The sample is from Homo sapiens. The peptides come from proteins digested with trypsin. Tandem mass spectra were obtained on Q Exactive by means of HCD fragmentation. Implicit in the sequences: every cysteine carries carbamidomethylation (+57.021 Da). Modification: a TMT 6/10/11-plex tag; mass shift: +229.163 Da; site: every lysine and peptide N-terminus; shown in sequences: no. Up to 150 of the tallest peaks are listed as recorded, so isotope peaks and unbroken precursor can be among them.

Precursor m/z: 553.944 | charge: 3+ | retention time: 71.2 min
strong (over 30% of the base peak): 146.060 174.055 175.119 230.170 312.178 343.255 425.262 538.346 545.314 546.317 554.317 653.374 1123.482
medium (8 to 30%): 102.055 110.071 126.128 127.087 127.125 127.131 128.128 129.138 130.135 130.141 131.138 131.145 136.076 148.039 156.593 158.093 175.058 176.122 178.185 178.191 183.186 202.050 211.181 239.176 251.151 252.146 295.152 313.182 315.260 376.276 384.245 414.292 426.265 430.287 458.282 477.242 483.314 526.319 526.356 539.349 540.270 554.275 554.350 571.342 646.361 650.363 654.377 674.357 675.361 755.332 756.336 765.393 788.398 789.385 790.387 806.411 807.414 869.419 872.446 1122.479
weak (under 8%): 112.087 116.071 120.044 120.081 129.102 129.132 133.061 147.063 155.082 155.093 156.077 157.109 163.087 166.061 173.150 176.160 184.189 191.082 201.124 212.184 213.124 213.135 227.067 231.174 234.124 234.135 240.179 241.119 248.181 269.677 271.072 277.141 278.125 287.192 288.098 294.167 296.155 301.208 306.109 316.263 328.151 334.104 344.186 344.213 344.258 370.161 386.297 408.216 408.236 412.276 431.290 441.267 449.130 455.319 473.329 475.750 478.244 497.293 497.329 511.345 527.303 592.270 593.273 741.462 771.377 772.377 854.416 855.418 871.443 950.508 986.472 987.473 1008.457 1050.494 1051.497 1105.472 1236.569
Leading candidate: ISDEDW(+31.99)DIIHR
Certainty: fairly high, 90%
Alternatives: none
Molecular formula: C69[13C]4H111N18[15N]O25 | Theoretical neutral mass: 1658.8103 Da | Share of listed intensity explained: 58% | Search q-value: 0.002 | Protein's organism: Homo sapiens | Stretches of unproven order: none
Matched peaks: [(175.119, "y1"), (312.178, "y2"), (156.593, "y2++"), (425.262, "y3"), (213.135, "y3++"), (538.346, "y4"), (269.677, "y4++"), (653.374, "y5"), (871.443, "y6"), (986.472, "y7"), (343.255, "b1"), (430.287, "b2"), (545.314, "b3"), (674.357, "b4"), (789.385, "b5"), (1122.479, "b7"), (157.109, "y1-H2O"), (158.093, "y1-NH3"), (294.167, "y2-H2O"), (295.152, "y2-NH3"), (408.236, "y3-NH3"), (854.416, "y6-NH3"), (412.276, "b2-H2O"), (527.303, "b3-H2O"), (771.377, "b5-H2O"), (315.260, "a1"), (646.361, "a4"), (251.151, "internal IH"), (306.109, "internal DW(+31.99)-CO"), (334.104, "internal DW(+31.99)"), (449.130, "internal DW(+31.99)D"), (102.055, "imm. E"), (110.071, "imm. H"), (112.087, "imm. R-NH3"), (230.170, "intact tag"), (126.128, "reporter"), (127.125, "reporter"), (127.131, "reporter"), (128.128, "reporter"), (129.132, "reporter"), (129.138, "reporter"), (130.135, "reporter"), (130.141, "reporter"), (131.138, "reporter"), (131.145, "reporter"), (176.122, "y1 13C"), (231.174, "intact tag 13C"), (296.155, "y2-NH3 13C"), (313.182, "y2 13C"), (316.263, "a1 13C"), (344.258, "b1 13C"), (426.265, "y3 13C"), (431.290, "b2 13C"), (539.349, "y4 13C"), (546.317, "b3 13C"), (654.377, "y5 13C"), (675.361, "b4 13C"), (772.377, "b5-H2O 13C"), (790.387, "b5 13C"), (987.473, "y7 13C")]